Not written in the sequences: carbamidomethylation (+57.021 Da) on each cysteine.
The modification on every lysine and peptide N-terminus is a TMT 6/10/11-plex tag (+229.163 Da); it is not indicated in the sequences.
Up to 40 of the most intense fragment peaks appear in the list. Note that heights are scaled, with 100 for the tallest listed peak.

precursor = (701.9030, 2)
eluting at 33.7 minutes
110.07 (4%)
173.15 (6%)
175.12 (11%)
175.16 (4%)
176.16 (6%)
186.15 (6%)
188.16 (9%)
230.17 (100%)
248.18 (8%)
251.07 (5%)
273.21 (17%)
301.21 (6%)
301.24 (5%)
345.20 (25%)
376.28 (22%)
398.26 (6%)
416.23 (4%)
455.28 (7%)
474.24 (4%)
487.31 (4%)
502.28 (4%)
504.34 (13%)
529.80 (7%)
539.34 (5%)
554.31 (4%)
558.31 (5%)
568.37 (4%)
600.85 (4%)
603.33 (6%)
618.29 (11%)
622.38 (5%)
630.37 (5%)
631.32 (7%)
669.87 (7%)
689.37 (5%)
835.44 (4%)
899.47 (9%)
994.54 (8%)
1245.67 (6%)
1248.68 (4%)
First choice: PAGLSEDQK
ID confidence: secure
Calculated mass: 1401.7869 Da
Bonds covered: 5 of 8
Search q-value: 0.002
Protein: Cardiomyopathy-associated protein 5 (Cmya5, Q70KF4)
Position in protein: 2609-2617
Taxon: Mus musculus
Neutral mass: 1401.791 Da
Ion assignments:
376.28 → y1
504.34 → y2
835.44 → y5
398.26 → b2
455.28 → b3
568.37 → b4
899.47 → b7
487.31 → y2-NH3
230.17 → cleaved tag

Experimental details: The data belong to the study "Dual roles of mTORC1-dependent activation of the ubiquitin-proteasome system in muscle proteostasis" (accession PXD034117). Derived from Mus musculus. Recorded for this sample: material: skeletal muscle. The peptides result from digestion with trypsin. The mass spectrometer was Q Exactive HF.